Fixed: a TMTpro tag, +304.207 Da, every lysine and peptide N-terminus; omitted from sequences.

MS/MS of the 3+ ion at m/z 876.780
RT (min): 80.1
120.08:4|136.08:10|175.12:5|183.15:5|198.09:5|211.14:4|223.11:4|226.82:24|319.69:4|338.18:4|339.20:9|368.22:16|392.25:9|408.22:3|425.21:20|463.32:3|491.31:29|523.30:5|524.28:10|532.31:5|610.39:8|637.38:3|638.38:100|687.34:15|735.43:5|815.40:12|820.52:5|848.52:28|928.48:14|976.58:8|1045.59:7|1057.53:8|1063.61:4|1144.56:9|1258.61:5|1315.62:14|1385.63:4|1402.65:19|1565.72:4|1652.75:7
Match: SVFPIQSYSGNSELQYVSYR
Assignment confidence: confident, 99%
Alternative assignments: none close
Mods: only the fixed ones | Formula: C113[13C]7H179N27[15N]2O37 | Calculated monoisotopic mass: 2627.3192 Da | Explained intensity: 85% | Backbone bonds with an ion: 19 of 19 | Measured neutral mass: 2627.318 Da
Assignments:
| m/z | ion |
|---|---|
| 638.38 | b3 |
| 491.31 | b2 |
| 848.52 | b5 |
| 425.21 | y3 |
| 1402.65 | y12 |
| 687.34 | y5 |
| 1315.62 | y11 |
| 928.48 | y7 |
| 815.40 | y6 |
| 136.08 | imm(Y) |
| 524.28 | y4 |
| 392.25 | b1 |
| 1144.56 | y9 |
| 339.20 | int. PIQ |
| 610.39 | a3 |
| 976.58 | b6 |
| 1057.53 | y8 |
| 1045.59 | b7-H2O |
| 1652.75 | y14 |
| 175.12 | y1 |
| 820.52 | a5 |
| 183.15 | int. PI-CO |
| 735.43 | b4 |
| 1258.61 | y10 |
| 211.14 | int. PI |
| 1385.63 | y12-NH3 |
| 120.08 | imm(F) |
| 1063.61 | b7 |
| 1565.72 | y13 |
| 338.18 | y2 |
| 463.32 | a2 |

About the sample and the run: Digestion: trypsin. Spectra from Orbitrap Fusion Lumos.